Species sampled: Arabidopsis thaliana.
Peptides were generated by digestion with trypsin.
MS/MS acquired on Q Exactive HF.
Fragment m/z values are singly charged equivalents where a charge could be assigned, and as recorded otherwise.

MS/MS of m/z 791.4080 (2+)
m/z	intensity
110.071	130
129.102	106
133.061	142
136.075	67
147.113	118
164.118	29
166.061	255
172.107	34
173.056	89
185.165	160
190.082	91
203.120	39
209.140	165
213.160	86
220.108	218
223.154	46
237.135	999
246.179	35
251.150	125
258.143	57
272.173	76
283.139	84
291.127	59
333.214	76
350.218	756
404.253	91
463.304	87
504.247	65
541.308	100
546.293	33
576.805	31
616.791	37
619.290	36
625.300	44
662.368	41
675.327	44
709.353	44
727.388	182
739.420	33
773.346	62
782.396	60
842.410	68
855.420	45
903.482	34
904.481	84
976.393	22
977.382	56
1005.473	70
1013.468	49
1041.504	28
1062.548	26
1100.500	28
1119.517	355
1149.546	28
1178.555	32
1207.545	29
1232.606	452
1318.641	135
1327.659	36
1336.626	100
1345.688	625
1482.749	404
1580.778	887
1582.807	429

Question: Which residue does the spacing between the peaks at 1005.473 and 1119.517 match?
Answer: The residue mass of asparagine (N) is 114.043, which matches the gap of 114.044.

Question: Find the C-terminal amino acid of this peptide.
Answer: Residue: lysine (K).

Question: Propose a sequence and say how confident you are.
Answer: VHLINYDWHASVK
Posterior probability: 0.90

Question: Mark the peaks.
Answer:
110.071  immonium H
129.102  y1-H2O
136.075  immonium Y
147.113  y1
209.140  a2
223.154  HL-CO internal
237.135  b2
246.179  y2
251.150  HL internal
258.143  ASV internal
333.214  y3
350.218  b3
404.253  y4
463.304  b4
541.308  y5
616.791  b10-NH3(2+)
625.300  b10(2+)
709.353  b12-H2O(2+)
727.388  y6
782.396  precursor-H2O(2+)
842.410  y7
855.420  b7
1005.473  y8
1041.504  b8
1119.517  y9
1178.555  b9
1232.606  y10
1318.641  b11-H2O
1327.659  y11-H2O
1336.626  b11
1345.688  y11
1482.749  y12

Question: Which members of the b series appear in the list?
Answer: b2, b3, b4, b7, b8, b9, b10 and b11.

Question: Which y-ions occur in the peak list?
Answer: y1, y2, y3, y4, y5, y6, y7, y8, y9, y10, y11 and y12.

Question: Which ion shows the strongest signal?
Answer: The ion b2 accounts for m/z 237.135: the first 2 residues (VH), charge 1+.

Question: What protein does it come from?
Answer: Probable phosphoinositide phosphatase SAC9 (SAC9, Q7XZU0), residues 380 to 392 (not unique: other genes encoding it, 4).